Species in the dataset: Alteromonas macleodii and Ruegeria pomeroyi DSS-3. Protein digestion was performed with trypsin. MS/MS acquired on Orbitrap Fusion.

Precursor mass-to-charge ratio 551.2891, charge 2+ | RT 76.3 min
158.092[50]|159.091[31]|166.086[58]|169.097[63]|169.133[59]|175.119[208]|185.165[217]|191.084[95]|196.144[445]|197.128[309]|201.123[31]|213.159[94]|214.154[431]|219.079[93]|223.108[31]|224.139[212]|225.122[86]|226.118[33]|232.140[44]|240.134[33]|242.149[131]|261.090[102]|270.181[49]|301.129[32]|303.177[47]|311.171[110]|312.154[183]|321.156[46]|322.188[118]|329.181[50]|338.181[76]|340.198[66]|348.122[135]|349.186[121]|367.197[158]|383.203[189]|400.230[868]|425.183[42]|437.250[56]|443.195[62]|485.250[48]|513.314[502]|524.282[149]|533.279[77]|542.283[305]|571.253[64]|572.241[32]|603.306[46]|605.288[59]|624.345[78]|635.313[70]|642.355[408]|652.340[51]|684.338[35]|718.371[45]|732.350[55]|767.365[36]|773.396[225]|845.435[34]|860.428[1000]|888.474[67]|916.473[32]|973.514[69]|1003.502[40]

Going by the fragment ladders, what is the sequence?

A neutral mass of 1100.564 Da follows from the precursor at m/z 551.2891 with charge 2+.

y ions, from the C-terminus, starting at water plus a proton (19.018):
y1 175.119: +156.101 = R
y2 232.140: +57.021 = G
y3 303.177: +71.037 = A
y4 400.230: +97.053 = P
y5 513.314: +113.084 = L/I
y6 642.355: +129.041 = E
y7 773.396: +131.041 = M
y8 860.428: +87.032 = S
y9 973.514: +113.086 = L/I
Between the last y ion and the whole peptide (MH+): 128.06 = Q

b ions read from the N-terminal end; the starting point is a proton (1.007):
b2 242.149: +241.142 = perhaps L/I + Q (order unknown)
b3 329.181: +87.032 = S

matched_peptide = QLSMELPAGR; calculated_mass = 1100.565 Da. These steps cannot tell L from I.

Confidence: 99%
Fragment assignments: 860.428 (y8); 400.230 (y4); 513.314 (y5); 214.154 (a2); 642.355 (y6); 542.283 (p-H2O++); 773.396 (y7); 224.139 (b2-H2O); 175.119 (y1); 383.203 (y4-NH3); 312.154 (b3-NH3); 348.122 (internal SME); 242.149 (b2); 311.171 (b3-H2O); 261.090 (internal ME); 191.084 (internal SM-CO); 219.079 (internal SM); 225.122 (b2-NH3); 624.345 (y6-H2O); 973.514 (y9); 571.253 (b5-H2O); 169.097 (internal PA); 443.195 (b4-NH3); 329.181 (b3); 158.092 (y1-NH3); 303.177 (y3); 232.140 (y2); 684.338 (b6-H2O); 226.118 (internal PAG); 572.241 (b5-NH3); 201.123 (internal LS)